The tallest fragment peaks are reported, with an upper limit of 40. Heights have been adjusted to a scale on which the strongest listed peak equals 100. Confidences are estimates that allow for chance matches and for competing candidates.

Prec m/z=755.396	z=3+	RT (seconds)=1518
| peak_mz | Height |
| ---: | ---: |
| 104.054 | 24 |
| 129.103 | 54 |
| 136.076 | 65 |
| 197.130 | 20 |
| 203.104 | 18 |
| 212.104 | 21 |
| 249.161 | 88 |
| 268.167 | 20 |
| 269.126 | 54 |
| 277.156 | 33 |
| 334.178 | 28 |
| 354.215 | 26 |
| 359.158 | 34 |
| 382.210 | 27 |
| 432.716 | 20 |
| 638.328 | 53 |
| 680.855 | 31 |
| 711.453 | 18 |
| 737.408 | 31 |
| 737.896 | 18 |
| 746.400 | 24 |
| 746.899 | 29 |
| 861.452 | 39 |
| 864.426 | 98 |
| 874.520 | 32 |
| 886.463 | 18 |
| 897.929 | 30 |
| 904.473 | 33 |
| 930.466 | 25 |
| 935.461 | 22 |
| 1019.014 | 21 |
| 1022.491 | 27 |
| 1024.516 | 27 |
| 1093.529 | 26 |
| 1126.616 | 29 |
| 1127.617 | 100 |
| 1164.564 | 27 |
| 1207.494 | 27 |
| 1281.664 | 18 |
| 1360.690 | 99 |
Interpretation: YLGVDTAALPVAASAPEPQHEK
Conf.: fairly confident
Molecular formula: C101H158N26O33 | Monoisotopic mass: 2263.1485 Da | Share of listed intensity explained: 56% | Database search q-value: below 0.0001 | Protein: Carbon monoxide dehydrogenase (DEACI_1092, A0A8S0W798) | Protein positions: 541-562 | Precursor neutral mass: 2263.166 Da | Order not shown by the fragments: Y1-L2, V4-L9, P10-V11, P16-E17, P18-K22
Explained peaks: 129.103 (y1-H2O) | 136.076 (immonium Y) | 197.130 (int PV) | 249.161 (a2) | 268.167 (int PVA) | 277.156 (b2) | 334.178 (b3) | 359.158 (int DTAA) | 432.716 (y7²⁺) | 638.328 (y5) | 680.855 (y13²⁺) | 864.426 (y7) | 886.463 (b9-H2O) | 904.473 (b9) | 935.461 (y8) | 1022.491 (y9) | 1093.529 (y10) | 1164.564 (y11) | 1360.690 (y13)

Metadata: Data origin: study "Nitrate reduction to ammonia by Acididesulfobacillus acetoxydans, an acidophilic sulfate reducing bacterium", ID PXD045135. Sampled organism(s): Acididesulfobacillus acetoxydans. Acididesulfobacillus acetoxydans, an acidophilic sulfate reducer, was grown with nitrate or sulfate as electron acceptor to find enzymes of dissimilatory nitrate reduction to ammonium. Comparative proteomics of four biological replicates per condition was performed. Conditions of this sample: strain: DSM 29876; material: cells; medium: anoxic basal medium with glycerol and yeast extract; time: mid-exponential phase; treatment: nitrate as electron acceptor (20 mM nitrate). Protease: trypsin. Data were collected with HCD fragmentation on Orbitrap Exploris 480.